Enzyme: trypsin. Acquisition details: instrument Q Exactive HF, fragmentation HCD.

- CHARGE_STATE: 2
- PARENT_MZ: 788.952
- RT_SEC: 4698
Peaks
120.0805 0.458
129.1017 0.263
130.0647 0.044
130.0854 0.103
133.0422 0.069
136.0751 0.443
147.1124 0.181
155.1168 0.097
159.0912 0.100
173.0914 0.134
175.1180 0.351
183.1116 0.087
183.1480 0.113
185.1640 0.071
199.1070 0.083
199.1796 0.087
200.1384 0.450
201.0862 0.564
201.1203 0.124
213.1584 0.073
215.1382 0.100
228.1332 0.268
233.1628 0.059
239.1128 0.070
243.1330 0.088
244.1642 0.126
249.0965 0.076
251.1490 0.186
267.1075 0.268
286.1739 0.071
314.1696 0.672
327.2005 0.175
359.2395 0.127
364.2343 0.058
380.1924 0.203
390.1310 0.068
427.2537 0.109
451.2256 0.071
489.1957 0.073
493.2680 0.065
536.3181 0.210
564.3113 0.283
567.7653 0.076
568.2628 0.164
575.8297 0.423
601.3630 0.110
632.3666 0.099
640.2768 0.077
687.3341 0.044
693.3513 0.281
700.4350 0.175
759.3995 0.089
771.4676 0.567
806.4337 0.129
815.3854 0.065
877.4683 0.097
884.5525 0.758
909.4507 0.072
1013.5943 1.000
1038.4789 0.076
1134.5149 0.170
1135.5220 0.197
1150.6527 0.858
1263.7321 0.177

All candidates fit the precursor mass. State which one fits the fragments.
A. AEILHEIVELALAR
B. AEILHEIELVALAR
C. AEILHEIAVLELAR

(C)

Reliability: firm
Ion assignments: a2 at 173.09, y1 at 175.12, int VL-CO at 185.16, b2 at 201.09, int VL at 213.16, int EI-CO at 215.14, int HE-CO at 239.11, int EI at 243.13, int HE-H2O at 249.10, int LH at 251.15, int HE at 267.11, a3 at 286.17, b3 at 314.17, y3 at 359.24, int ILH at 364.23, int LHE at 380.19, b4 at 427.25, int HEIA at 451.23, a5 at 536.32, b5 at 564.31, y10(2+) at 575.83, y5 at 601.36, y11(2+) at 632.37, b6 at 693.35, y6 at 700.44, y7 at 771.47, b7 at 806.43, b8 at 877.47, y8 at 884.55, y9 at 1013.59, y10 at 1150.65, y11 at 1263.73